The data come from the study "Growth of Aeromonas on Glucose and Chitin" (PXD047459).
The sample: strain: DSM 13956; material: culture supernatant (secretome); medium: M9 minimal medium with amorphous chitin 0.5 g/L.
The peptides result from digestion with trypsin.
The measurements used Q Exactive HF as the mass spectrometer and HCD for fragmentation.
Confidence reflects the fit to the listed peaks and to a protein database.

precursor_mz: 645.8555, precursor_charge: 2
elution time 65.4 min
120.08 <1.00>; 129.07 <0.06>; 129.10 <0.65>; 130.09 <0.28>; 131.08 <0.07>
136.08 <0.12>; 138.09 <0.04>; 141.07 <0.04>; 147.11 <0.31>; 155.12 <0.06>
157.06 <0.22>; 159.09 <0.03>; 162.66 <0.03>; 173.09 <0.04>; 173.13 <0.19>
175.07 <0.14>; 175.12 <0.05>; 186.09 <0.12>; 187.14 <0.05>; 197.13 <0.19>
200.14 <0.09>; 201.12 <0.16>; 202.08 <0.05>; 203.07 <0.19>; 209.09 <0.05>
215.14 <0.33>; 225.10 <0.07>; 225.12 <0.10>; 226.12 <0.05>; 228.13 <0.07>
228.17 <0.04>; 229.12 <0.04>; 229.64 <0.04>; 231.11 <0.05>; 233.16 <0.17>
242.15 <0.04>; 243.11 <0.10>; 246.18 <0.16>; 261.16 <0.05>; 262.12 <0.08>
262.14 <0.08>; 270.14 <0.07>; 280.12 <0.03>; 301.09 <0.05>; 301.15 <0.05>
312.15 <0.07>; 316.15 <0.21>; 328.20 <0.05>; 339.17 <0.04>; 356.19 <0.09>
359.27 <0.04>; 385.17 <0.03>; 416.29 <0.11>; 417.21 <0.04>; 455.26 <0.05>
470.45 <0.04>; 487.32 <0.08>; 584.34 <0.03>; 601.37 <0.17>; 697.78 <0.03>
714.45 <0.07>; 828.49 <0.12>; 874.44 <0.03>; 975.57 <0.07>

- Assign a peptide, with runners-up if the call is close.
  SDLFNINAGIVK
Chance of being right: 0.99

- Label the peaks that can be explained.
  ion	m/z
y1	147.11
y2	246.18
y3	359.27
y4	416.29
y5	487.32
y6	601.37
y7	714.45
y8	828.49
y9	975.57
b2	203.07
b3	316.15
y1-H2O	129.10
y1-NH3	130.09
y2-H2O	228.17
y6-NH3	584.34
a2	175.07
internal-AG	129.07
internal-NA	186.09
internal-NI-CO	200.14
internal-DL-CO	201.12
internal-NI	228.13
internal-DL	229.12
internal-LF-CO	233.16
internal-AGI	242.15
internal-NAG	243.11
internal-LF	261.16
internal-FN	262.12
internal-INAG	356.19
imm(F)	120.08

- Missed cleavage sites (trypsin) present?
  None were missed.